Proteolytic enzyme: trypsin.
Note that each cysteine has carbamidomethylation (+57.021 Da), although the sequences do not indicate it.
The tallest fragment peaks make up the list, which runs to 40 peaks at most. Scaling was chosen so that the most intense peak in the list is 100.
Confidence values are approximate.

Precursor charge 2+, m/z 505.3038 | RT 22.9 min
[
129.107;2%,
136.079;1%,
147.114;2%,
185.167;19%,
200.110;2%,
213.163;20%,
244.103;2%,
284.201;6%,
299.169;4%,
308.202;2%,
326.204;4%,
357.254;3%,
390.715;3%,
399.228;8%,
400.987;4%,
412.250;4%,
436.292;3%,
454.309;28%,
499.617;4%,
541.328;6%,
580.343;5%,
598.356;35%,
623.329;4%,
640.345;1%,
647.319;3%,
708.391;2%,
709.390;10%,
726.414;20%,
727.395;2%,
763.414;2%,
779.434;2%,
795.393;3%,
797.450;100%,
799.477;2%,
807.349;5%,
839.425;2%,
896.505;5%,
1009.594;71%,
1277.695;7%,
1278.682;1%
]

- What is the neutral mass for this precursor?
  That works out to 1008.593 Da: (m/z − 1.00728) × 2.

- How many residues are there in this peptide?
  Length: 10 residues.

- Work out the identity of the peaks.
  y1+	147.114
a2+	185.167
b2+	213.163
b3+	284.201
internal-VAQ	299.169
internal-PPL	308.202
y3+	357.254
y8-NH3++	390.715
y8++	399.228
b4+	412.250
y4-H2O+	436.292
y4+	454.309
y5+	541.328
y6-H2O+	580.343
y6+	598.356
y7-H2O+	708.391
y7-NH3+	709.390
y7+	726.414
y8-H2O+	779.434
y8+	797.450
y9+	896.505
prec+	1009.594

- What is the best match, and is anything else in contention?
  LVAQGSPPLK (99%)

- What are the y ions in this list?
  y1, y3, y4, y5, y6, y7, y8 and y9.

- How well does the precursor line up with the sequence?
  -3.7 ppm, based on a calculated m/z of 505.3057.

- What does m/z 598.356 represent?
  Peak at m/z 598.356, assigned y6+: the last 6 residues (GSPPLK), charge 1+.

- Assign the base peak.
  m/z: 797.450 | Ion: y8+ | Description: the last 8 residues (AQGSPPLK), charge 1+